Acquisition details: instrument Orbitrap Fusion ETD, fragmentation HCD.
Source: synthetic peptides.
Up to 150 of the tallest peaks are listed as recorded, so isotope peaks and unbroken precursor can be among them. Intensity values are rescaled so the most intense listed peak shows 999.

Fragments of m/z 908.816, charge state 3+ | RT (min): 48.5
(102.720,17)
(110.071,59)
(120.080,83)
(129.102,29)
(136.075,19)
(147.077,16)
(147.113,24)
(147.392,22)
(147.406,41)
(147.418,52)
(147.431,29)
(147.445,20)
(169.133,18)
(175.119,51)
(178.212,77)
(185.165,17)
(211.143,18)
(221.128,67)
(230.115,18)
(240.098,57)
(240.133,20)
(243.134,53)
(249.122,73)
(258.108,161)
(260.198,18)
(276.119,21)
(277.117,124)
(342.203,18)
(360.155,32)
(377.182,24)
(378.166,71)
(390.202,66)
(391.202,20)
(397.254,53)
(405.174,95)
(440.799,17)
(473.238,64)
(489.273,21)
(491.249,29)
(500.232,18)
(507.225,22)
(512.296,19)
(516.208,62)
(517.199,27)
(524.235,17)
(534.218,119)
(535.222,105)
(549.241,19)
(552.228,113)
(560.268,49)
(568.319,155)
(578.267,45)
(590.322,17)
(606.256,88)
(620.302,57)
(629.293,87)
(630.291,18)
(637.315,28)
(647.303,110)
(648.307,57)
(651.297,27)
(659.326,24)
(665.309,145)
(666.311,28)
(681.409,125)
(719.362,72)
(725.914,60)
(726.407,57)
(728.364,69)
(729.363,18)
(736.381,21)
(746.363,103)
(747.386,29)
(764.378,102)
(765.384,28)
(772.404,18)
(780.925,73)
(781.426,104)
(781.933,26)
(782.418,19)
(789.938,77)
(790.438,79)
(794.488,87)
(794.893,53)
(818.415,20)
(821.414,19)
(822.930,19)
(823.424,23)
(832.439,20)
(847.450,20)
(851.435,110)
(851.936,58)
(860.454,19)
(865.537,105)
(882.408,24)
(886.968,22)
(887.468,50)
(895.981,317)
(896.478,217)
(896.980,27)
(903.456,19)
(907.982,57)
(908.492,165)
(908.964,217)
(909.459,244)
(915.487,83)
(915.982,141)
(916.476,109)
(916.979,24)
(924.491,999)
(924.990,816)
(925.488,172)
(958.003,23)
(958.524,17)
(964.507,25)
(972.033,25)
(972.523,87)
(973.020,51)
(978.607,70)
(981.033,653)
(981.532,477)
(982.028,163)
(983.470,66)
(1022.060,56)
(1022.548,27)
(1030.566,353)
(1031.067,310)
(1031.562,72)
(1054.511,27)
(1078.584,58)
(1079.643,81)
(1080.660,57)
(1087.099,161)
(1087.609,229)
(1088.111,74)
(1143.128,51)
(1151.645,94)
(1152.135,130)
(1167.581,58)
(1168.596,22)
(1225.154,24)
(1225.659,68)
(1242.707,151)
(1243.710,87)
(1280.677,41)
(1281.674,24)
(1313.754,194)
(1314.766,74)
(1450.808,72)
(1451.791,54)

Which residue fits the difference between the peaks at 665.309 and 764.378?
The match is valine (V): gap 99.069, residue mass 99.068.

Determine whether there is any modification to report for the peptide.
No, none.

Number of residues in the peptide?
The peptide is 25 residues long.

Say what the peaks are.
- y17++, 924.491
- y17++ isotope, 924.990
- y18++, 981.033
- y18++ isotope, 981.532
- y19++, 1030.566
- y16++, 895.981
- y19++ isotope, 1031.067
- y20++ isotope, 1087.609
- y16++ isotope, 896.478
- y12, 1313.754
- y17++ 2nd isotope, 925.488
- y18++ 2nd isotope, 982.028
- b3-H2O, 258.108
- y20++, 1087.099
- y5, 568.319
- y11, 1242.707
- b6, 665.309
- y17-NH3++, 915.982
- y21++ isotope, 1152.135
- y6, 681.409
- internal FE, 277.117
- b5-H2O, 534.218
- b5, 552.228
- b6-H2O, 647.303
- y17-NH3++ isotope, 916.476
- y8, 865.537
- y14-NH3++, 781.426
- b7-H2O, 746.363
- b7, 764.378
- b4-H2O, 405.174
- y21++, 1151.645
- y11 isotope, 1243.710
- y7, 794.488
- y18-NH3++, 972.523
- y17-H2O++, 915.487
- imm F, 120.080
- y10, 1079.643
- y14++ isotope, 790.438
- y14++, 789.938
- y12 isotope, 1314.766
- y20++ 2nd isotope, 1088.111
- internal TF, 249.122
- y14-H2O++, 780.925
- y13, 1450.808
- y19++ 2nd isotope, 1031.562
- internal TFE, 378.166
- y9, 978.607
- y22++ isotope, 1225.659
- internal TF-CO, 221.128
- internal FEL, 390.202
- y13++, 725.914
- imm H, 110.071
- y20-NH3++, 1078.584
- y13++ isotope, 726.407
- b6-H2O isotope, 648.307
- y10 isotope, 1080.660
- y19-NH3++, 1022.060
- y13 isotope, 1451.791
- y3, 397.254
- internal EL, 243.134
- y18-NH3++ isotope, 973.020
- y21-NH3++, 1143.128
- y16-NH3++, 887.468
- b24-H2O++, 1280.677
- internal TFE-H2O, 360.155
- internal TFEL, 491.249
- y1-H2O, 129.102
- b6 isotope, 666.311
- a6, 637.315
- b7 isotope, 765.384
- y19-NH3++ isotope, 1022.548
- y16++ 2nd isotope, 896.980
- y14-NH3++ isotope, 781.933
- y18-H2O++, 972.033
- y22++, 1225.154
- y1, 147.113
- y17-NH3++ 2nd isotope, 916.979
- y16-H2O++, 886.968
- b3, 276.119
- internal FELV, 489.273
- a7, 736.381
- y15++, 847.450
- internal FEL isotope, 391.202
- internal PDQHA, 549.241
- imm Y, 136.075
- y2, 260.198
- internal ELV, 342.203
- internal QHAY, 500.232
- a5, 524.235
- a2, 147.077

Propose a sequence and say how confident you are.
SSTFELVLGPDQHAYTLALLGNHLK
Certainty: 99%

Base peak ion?
m/z 924.491 is assigned as y17++, that is, the last 17 residues (GPDQHAYTLALLGNHLK), charge 2+.